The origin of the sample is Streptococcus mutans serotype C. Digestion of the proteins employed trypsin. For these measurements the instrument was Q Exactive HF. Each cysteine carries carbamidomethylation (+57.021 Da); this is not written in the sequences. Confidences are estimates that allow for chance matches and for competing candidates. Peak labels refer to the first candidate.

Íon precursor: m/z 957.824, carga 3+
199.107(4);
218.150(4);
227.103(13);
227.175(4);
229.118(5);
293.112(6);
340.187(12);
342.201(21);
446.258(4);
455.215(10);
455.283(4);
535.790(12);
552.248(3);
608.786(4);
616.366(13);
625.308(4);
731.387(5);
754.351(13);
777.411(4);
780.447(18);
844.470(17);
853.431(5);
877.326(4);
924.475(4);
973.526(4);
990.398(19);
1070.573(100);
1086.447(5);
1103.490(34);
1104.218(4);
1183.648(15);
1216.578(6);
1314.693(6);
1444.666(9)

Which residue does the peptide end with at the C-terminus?
Residue: lysine (K).

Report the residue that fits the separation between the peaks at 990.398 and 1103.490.
Measured gap 113.092 versus residue mass 113.084: a match to leucine or isoleucine (L/I).

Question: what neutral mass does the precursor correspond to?
With 1.00728 as the proton mass, (m/z − 1.00728) × 3 = 2870.450 Da.

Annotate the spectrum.
  218.150 y2
  446.258 y4
  616.366 y6
  731.387 y7
  844.470 y8
  973.526 y9
  1070.573 y10
  535.790 y10^2+
  1183.648 y11
  1314.693 y12
  293.112 b2
  877.326 b7
  990.398 b8
  1103.490 b9
  1216.578 b10
  1444.666 b12
  1086.447 b9-17
  199.107 int PE-28
  227.103 int PE
  227.175 int LI
  229.118 int DL
  340.187 int LPE
  342.201 int DLI
  455.215 int PELD
  455.283 int DLII

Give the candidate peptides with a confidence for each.
* YEEENPDLIILDLMLPELDGLEVAK, very strong

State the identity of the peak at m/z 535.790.
The annotation at m/z 535.790 is y10^2+, which stands for the last 10 residues (PELDGLEVAK), charge 2+.

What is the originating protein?
Transcriptional regulatory protein WalR (covR, Q93MY4), residues 41 to 65.

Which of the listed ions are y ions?
y2, y4, y6, y7, y8, y9, y10, y11 and y12.

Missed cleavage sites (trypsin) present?
Zero missed sites.